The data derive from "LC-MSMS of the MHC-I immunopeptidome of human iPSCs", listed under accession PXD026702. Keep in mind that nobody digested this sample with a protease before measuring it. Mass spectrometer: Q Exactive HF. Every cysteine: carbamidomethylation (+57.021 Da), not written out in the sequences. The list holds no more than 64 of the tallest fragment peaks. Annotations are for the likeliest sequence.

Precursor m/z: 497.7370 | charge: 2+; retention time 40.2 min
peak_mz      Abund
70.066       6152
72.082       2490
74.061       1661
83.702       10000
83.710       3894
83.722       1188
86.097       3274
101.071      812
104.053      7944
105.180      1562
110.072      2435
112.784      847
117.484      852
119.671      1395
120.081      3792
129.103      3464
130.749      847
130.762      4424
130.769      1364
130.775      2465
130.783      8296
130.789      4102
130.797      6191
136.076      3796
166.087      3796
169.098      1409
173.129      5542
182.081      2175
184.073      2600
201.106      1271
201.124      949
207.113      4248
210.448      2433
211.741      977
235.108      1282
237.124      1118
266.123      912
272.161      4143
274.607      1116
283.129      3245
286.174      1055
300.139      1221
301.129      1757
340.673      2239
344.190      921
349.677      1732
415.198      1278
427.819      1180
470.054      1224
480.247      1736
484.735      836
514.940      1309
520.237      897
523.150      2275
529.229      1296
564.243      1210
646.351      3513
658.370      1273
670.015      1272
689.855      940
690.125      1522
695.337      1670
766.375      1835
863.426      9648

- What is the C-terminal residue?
  F, that is, phenylalanine.

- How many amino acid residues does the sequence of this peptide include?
  Residue count: 9.

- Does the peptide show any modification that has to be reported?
  Modifications to report: none.

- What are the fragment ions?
  y1 +F 166.087, y2 +A 237.124, y6 695.337, y7 +A 766.375, y8 +P 863.426, b3 +MPA 300.139, b8²⁺ 415.198, a2 201.106, P immonium 70.066, T immonium 74.061, M immonium 104.053, F immonium 120.081

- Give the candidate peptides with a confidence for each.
  MPADTNKAF
Est. probability: 99%

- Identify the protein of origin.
  ER membrane protein complex subunit 3 (EMC3, Q9P0I2), residues 210 to 218.

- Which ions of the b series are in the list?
  b3 and b8.

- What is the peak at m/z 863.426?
  Ion y8 is the peak at m/z 863.426: the last 8 residues (PADTNKAF), charge 1+.

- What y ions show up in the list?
  y1, y2, y6, y7 and y8.